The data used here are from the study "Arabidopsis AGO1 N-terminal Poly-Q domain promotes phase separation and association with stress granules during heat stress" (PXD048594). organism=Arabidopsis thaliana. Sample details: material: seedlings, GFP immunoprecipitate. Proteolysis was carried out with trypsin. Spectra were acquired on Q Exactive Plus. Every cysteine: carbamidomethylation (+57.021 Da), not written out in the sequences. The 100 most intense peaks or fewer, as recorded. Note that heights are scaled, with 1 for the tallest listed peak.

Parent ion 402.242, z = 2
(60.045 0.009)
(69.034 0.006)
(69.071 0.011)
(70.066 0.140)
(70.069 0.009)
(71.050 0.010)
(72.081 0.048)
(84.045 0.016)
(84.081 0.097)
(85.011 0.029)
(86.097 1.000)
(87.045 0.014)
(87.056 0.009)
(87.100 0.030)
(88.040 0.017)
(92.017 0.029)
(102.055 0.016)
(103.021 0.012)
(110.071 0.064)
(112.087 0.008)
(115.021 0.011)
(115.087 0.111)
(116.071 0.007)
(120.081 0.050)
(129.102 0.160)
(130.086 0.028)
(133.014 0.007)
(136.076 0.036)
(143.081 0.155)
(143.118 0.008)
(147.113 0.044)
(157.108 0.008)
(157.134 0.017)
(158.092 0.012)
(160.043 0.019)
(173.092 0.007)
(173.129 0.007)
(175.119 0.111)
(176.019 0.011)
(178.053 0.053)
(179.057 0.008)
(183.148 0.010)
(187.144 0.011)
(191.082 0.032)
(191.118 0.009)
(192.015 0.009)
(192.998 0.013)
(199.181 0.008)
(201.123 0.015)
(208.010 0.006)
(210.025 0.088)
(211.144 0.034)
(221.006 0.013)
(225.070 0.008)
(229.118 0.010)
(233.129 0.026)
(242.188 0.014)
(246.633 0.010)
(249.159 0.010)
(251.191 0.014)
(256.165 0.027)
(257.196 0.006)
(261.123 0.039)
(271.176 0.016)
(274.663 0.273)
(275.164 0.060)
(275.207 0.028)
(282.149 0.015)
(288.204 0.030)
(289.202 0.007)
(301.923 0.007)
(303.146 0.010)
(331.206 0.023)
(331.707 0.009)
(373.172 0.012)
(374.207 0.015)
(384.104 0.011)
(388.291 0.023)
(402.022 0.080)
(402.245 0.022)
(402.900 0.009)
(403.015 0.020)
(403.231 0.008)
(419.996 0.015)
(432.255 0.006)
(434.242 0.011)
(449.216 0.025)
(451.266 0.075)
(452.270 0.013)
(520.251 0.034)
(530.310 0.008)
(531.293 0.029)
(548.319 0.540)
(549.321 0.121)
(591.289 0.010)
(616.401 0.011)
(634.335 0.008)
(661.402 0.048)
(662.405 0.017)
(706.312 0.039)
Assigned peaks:
m/z 175.119: y1 +R
m/z 288.204: y2 +L
m/z 451.266: y3 +Y
m/z 548.319: y4 +P
m/z 274.663: y4^2
m/z 661.402: y5 +L
m/z 331.206: y5^2
m/z 143.081: b2 +AA
m/z 256.165: b3 +L
m/z 157.108: y1-H2O
m/z 158.092: y1-NH3
m/z 271.176: y2-NH3
m/z 434.242: y3-NH3
m/z 530.310: y4-H2O
m/z 531.293: y4-NH3
m/z 115.087: a2
m/z 402.245: parent^2
m/z 183.148: internal LP-CO
m/z 211.144: internal LP
m/z 233.129: internal PY-CO
m/z 261.123: internal PY
m/z 374.207: internal LPY
m/z 70.066: immonium P
m/z 86.097: immonium L/I
m/z 112.087: immonium R-NH3
m/z 136.076: immonium Y
m/z 87.100: immonium L/I+i
m/z 275.164: y4^2+i
m/z 331.707: y5^2+i
m/z 452.270: y3+i
m/z 549.321: y4+i
m/z 662.405: y5+i
Candidate: AALPYLR [0.85]; alternatively AAIPYIR [0.15]
Leucine and isoleucine cannot be told apart here.
Modifications: none; Formula: C38H62N10O9; Calculated monoisotopic mass: 802.4701 Da; Share of listed intensity explained: 67%; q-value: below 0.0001; Precursor neutral mass: 802.469 Da; Residues whose order the peaks leave open: none